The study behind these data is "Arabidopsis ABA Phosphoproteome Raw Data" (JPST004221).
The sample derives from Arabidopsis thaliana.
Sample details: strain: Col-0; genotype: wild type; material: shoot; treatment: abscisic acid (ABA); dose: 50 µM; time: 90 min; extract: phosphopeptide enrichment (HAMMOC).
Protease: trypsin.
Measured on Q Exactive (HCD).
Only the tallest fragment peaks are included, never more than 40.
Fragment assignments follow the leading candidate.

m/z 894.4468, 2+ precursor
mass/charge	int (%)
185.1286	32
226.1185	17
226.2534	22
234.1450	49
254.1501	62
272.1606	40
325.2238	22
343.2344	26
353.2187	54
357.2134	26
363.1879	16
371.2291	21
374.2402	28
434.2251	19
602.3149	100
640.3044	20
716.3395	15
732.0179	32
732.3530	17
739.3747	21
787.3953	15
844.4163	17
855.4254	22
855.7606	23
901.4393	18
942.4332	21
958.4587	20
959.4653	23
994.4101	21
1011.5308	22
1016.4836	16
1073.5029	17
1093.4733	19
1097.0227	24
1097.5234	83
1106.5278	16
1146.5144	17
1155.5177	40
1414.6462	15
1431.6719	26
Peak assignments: b(2)-H2O at 226.1185 | b(3) at 357.2134 | y(4) at 374.2402 | y(13)(2+) at 716.3395 | y(9) at 994.4101 | y(10) at 1093.4733 | b(12) at 1414.6462 | y(13) at 1431.6719
Putative IDs:
1) KDLPQIVC[Carbamidomethyl]ANC[Carbamidomethyl]N[Deamidated]GLGK (confidence 0.65)